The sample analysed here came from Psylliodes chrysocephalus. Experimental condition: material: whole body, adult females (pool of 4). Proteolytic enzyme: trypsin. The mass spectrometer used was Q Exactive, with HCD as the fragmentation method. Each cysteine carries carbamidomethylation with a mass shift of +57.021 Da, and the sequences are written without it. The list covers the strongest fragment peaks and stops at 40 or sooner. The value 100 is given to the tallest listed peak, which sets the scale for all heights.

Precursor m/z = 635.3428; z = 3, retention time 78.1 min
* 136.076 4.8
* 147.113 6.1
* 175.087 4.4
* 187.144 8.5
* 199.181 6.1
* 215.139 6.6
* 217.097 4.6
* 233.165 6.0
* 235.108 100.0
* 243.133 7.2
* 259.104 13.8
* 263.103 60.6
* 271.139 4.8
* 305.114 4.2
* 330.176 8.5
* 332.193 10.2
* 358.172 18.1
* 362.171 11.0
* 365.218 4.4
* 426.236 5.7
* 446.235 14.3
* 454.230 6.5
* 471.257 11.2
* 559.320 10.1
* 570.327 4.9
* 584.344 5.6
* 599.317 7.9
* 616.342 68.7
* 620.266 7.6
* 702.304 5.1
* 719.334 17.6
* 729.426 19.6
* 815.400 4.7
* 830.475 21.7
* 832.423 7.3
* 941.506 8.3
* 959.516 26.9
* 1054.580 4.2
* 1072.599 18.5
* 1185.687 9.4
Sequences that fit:
  DFVSGNVLIETIGLNGQK [0.99]
Share of listed intensity explained: 90% | Backbone bonds with an ion: 13 of 17 | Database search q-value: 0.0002 | Protein match: Apolipophorin (PSYICH_LOCUS3168, A0A9P0CET2) | Position in protein: 1005-1022 | Observed mass: 1903.007 Da
Annotated peaks: 235.11 a2 | 616.34 y6 | 263.10 b2 | 959.52 y9 | 830.48 y8 | 729.43 y7 | 1072.60 y10 | 358.17 internal-VSGN | 719.33 b7 | 446.24 y4 | 259.10 internal-SGN | 471.26 y9-H2O++ | 362.17 b3 | 332.19 y3 | 559.32 y5 | 1185.69 y11 | 187.14 internal-TI-CO | 941.51 y9-H2O | 599.32 y6-NH3 | 620.27 b6 | 832.42 b8 | 243.13 internal-IE | 215.14 internal-TI | 147.11 y1 | 584.34 y11-H2O++ | 702.30 b7-NH3 | 271.14 internal-GNV | 815.40 b8-NH3 | 365.22 y7++ | 1054.58 y10-H2O